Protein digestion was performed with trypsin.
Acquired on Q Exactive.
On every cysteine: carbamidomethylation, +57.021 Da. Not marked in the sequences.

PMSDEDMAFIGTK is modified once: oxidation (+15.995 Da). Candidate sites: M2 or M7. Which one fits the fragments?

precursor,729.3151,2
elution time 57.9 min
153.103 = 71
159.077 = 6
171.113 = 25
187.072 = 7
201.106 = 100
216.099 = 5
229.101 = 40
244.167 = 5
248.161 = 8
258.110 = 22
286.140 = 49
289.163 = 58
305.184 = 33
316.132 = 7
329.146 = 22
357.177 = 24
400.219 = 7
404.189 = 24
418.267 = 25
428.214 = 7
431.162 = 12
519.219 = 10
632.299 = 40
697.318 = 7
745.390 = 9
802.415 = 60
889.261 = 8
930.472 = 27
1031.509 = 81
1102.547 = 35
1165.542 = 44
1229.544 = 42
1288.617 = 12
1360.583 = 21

b2 at 229.101, b4 at 431.162 and y11 at 1229.544 can be matched with the modification on M7, but not with it on M2. M7 is the modified position, so the peptide reads PMSDEDM[+15.9949]AFIGTK.

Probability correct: 0.99
Peaks accounted for: 248.16 y2 +TK, 305.18 y3 +G, 418.27 y4 +I, 1229.54 y11, 1360.58 y12 +M, 229.10 b2 +PM, 316.13 b3 +S, 431.16 b4 +D, 1165.54 y11-CH4SO, 201.11 a2, 697.32 p-CH4SO^2